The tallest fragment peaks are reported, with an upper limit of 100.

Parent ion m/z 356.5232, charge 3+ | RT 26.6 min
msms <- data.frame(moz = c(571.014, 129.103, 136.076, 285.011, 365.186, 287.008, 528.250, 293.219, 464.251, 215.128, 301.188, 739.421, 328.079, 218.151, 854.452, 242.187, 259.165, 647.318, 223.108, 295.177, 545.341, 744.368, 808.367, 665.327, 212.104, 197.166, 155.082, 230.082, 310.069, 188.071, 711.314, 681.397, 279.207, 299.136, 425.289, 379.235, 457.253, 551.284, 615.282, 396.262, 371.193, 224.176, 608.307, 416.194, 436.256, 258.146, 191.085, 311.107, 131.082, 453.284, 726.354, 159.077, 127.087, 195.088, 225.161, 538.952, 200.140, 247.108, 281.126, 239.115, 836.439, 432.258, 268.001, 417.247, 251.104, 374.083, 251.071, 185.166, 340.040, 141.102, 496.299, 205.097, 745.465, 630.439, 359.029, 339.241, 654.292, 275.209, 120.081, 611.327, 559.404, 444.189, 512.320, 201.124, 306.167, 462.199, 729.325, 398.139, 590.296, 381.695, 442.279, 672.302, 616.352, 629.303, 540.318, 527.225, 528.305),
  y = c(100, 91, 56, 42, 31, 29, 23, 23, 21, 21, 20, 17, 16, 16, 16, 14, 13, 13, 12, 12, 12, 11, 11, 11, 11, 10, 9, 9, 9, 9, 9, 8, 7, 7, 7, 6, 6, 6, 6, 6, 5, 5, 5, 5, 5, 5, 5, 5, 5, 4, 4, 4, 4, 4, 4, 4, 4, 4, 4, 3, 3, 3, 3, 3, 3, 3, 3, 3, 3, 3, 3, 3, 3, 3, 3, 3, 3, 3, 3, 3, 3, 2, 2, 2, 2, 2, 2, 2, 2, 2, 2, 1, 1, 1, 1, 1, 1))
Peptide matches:
1. KLPGGSYM[Oxidation]AK (prob. 99%)
Mods: oxidation on M8
Error: -0.3 ppm
Share of listed intensity explained: 43%
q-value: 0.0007
Protein's organism: Homo sapiens
Order not shown by the fragments: K1-L2, A9-K10
Annotated peaks: 218.151 [y2], 365.186 [y3], 528.250 [y4], 615.282 [y5], 672.302 [y6], 729.325 [y7], 242.187 [b2], 339.241 [b3], 396.262 [b4], 453.284 [b5], 540.318 [b6], 129.103 [y1-H2O], 200.140 [y2-H2O], 201.124 [y2-NH3], 301.188 [y3-CH4SO], 464.251 [y4-CH4SO], 551.284 [y5-CH4SO], 299.136 [y5-H2O^2], 608.307 [y6-CH4SO], 654.292 [y6-H2O], 665.327 [y7-CH4SO], 711.314 [y7-H2O], 808.367 [y8-H2O], 224.176 [b2-H2O], 225.161 [b2-NH3], 379.235 [b4-NH3], 436.256 [b5-NH3], 425.289 [a5], 512.320 [a6], 212.104 [PGG internal], 398.139 [SYM[Oxidation] internal], 462.199 [PGGSY internal], 136.076 [Y immonium]

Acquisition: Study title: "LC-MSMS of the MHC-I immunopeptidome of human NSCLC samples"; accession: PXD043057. Origin (species): Homo sapiens. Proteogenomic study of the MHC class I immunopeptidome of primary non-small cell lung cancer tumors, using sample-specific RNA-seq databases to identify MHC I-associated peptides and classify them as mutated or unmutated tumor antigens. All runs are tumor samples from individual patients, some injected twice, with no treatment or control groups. No digest: the peptides were measured without adding a protease. Spectra were acquired on orbitrap.